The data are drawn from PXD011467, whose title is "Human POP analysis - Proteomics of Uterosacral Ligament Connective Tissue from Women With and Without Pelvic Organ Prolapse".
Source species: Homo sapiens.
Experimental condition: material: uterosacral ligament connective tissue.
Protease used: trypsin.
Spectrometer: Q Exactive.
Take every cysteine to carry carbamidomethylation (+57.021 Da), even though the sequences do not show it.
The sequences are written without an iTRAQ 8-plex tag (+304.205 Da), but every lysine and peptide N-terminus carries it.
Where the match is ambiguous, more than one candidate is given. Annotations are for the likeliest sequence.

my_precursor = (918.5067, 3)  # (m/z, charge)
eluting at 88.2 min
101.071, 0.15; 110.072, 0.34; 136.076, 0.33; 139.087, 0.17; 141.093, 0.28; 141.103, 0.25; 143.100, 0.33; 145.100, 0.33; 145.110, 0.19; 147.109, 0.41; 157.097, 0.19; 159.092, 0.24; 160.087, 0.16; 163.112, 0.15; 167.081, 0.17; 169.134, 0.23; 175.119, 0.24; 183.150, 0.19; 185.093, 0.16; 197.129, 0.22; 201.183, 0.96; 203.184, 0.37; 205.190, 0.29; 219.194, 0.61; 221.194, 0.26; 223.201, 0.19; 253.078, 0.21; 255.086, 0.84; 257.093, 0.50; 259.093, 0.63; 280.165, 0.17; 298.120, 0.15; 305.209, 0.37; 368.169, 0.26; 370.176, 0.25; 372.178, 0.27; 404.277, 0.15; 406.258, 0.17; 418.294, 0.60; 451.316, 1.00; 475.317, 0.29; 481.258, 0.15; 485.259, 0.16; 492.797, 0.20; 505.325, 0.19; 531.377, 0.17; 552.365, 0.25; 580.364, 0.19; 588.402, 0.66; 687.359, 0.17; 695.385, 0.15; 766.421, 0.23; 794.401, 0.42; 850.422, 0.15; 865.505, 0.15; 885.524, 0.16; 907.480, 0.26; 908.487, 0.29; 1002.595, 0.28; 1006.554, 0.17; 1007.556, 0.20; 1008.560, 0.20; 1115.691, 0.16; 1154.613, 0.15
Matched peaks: 451.32 y1+ +K, 580.36 y2+ +E, 695.39 y3+ +D, 766.42 y4+ +A, 865.51 y5+ +V, 418.29 b1+ +L, 475.32 b2+ +G, 588.40 b3+ +I, 1002.60 b7+, 1115.69 b8+ +L, 885.52 b6-H2O+
Leading candidate: LGIPMSVLMGANIASEVADEK
Confidence in the match: 0.99
Alternatives: nothing close
Mods: only the fixed ones
Precursor error: +0.7 ppm
Organism: Homo sapiens
Order taken from the database: P4-V7, M9-E16